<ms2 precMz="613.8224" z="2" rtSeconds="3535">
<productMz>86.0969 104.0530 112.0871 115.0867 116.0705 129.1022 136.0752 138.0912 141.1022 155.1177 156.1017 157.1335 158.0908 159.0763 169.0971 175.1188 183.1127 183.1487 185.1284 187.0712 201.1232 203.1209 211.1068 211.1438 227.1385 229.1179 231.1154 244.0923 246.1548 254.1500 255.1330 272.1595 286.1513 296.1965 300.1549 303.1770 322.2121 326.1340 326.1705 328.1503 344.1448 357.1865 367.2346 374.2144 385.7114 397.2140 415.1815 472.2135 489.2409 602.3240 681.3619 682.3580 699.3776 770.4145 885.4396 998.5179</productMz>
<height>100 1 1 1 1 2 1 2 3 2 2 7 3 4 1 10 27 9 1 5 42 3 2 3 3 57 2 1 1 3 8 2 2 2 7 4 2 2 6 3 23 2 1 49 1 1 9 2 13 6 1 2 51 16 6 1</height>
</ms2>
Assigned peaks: 175.1188: y(1) +R | 246.1548: y(2) +A | 303.1770: y(3) +G | 374.2144: y(4) +A | 489.2409: y(5) +D | 602.3240: y(6) +I | 699.3776: y(7) +P | 770.4145: y(8) +A | 385.7114: y(8)(2+) | 885.4396: y(9) +D | 998.5179: y(10) +L | 229.1179: b(2) +ID | 158.0908: y(1)-17 | 286.1513: y(3)-17 | 357.1865: y(4)-17 | 472.2135: y(5)-17 | 681.3619: y(7)-18 | 211.1068: b(2)-18 | 201.1232: a(2) | 141.1022: internal AP-28 | 159.0763: internal DA-28 | 169.0971: internal AP | 183.1487: internal PI-28 | 187.0712: internal DA | 211.1438: internal PI | 244.0923: internal DAG | 300.1549: internal LDA | 326.1705: internal PID | 344.1448: internal DLD | 415.1815: internal DLDA | 86.0969: imm(L/I) | 112.0871: imm(R-17)
Top hit: IDLDAPIDAGAR
Assignment confidence: 0.99
Modifications: none
Elemental formula: C52H87N15O19
Calculated mass: 1225.6303 Da
Explained intensity: 84%
From protein: ATP synthase subunit beta (atpD, A0A0B6ASD8)
Protein's organism: Priestia megaterium
Observed mass: 1225.630 Da
Order not fixed by the main ion series: I1-D2

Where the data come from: The sample was obtained from Priestia megaterium NBRC 15308 = ATCC 14581. Conditions of this sample: strain: NBRC 15308 (ATCC 14581). Peptides were generated by digestion with trypsin. Acquired on Q Exactive.